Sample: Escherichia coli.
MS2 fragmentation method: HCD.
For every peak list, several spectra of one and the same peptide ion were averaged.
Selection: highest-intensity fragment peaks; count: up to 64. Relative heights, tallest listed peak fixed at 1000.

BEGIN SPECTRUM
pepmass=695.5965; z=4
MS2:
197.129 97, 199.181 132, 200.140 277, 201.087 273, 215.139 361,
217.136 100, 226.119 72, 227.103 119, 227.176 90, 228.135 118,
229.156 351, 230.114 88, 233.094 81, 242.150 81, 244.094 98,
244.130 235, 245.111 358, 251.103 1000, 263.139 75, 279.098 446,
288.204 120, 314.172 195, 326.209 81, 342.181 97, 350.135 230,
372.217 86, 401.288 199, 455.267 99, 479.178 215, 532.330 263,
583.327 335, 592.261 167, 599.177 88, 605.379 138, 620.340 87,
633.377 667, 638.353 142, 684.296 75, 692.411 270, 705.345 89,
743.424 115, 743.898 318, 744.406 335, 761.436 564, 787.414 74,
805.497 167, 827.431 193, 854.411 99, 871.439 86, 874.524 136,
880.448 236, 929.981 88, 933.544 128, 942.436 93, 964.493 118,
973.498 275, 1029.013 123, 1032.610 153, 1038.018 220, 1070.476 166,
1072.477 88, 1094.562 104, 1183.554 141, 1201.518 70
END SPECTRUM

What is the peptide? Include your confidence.
DYAELLESVADRPDAEMLQTMLLR
Chance of being right: 99%

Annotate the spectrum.
199.181 (int. LL-CO), 201.087 (int. AE), 227.176 (int. LL), 230.114 (int. QT), 233.094 (int. TM), 242.150 (int. LQ), 251.103 (a2), 279.098 (b2), 288.204 (y2), 314.172 (int. AEL), 350.135 (b3), 372.217 (y6-H2O++), 401.288 (y3), 479.178 (b4), 532.330 (y4), 592.261 (b5), 633.377 (y5), 705.345 (b6), 743.424 (y6-H2O), 744.406 (y6-NH3), 761.436 (y6), 787.414 (y13++), 871.439 (y15-H2O++), 874.524 (y7), 880.448 (y15++), 929.981 (y16++), 964.493 (y17-H2O++), 973.498 (y17++), 1029.013 (y18-H2O++), 1038.018 (y18++), 1094.562 (y19++)

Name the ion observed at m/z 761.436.
What appears at m/z 761.436 is y6, namely the last 6 residues (QTMLLR), charge 1+.

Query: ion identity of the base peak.
The ion a2 gives the peak at m/z 251.103; it corresponds to the first 2 residues (DY), charge 1+, minus CO.

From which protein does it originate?
Ribonuclease R (rnr, P21499), residues 518 to 541.